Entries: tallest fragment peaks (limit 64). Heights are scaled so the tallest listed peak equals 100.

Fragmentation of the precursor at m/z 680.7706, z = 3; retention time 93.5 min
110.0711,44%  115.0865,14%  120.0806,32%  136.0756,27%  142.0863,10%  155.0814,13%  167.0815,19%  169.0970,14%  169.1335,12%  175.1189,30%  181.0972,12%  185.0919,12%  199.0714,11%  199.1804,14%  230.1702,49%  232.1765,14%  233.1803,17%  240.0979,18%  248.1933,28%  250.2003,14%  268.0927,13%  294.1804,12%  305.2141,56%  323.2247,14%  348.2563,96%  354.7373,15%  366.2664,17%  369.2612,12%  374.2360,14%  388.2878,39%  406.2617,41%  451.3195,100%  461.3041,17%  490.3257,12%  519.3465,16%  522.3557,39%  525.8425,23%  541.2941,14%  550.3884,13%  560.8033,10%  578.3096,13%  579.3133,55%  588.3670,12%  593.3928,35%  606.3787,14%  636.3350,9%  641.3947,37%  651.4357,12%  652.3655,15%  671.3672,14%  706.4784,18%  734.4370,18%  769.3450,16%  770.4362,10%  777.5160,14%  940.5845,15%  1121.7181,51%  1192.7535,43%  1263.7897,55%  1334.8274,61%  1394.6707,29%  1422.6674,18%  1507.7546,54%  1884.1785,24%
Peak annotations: [(451.32, "y1"), (522.36, "y2"), (593.39, "y3"), (706.48, "y4"), (777.52, "y5"), (369.26, "b1 2+"), (490.33, "b3 2+"), (525.84, "b4 2+"), (1121.72, "b5"), (1192.75, "b6"), (1263.79, "b7"), (1334.83, "b8"), (588.37, "b6-NH3 2+"), (305.21, "tag ion")]
Call: [TMTpro]-K[TMTpro]LEAAAAALAAK[TMTpro] (0.99)
Error: -1.2 ppm
Intensity explained: 33%
Bond coverage: 10 of 11
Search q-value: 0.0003
Precursor neutral mass: 2039.290 Da

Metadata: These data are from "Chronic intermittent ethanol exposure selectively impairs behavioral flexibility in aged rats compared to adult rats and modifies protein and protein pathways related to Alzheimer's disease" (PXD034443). Sample species: Rattus norvegicus. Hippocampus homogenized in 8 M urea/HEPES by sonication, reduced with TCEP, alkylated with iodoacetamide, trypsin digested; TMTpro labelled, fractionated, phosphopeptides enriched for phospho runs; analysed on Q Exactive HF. The sample: material: hippocampus; time: aged (70 weeks old at start); extract: phosphopeptide enrichment; tmt mix: ethanol gavage and water gavage rats; fraction: 5. The digest was prepared with trypsin. Acquired on Q Exactive HF.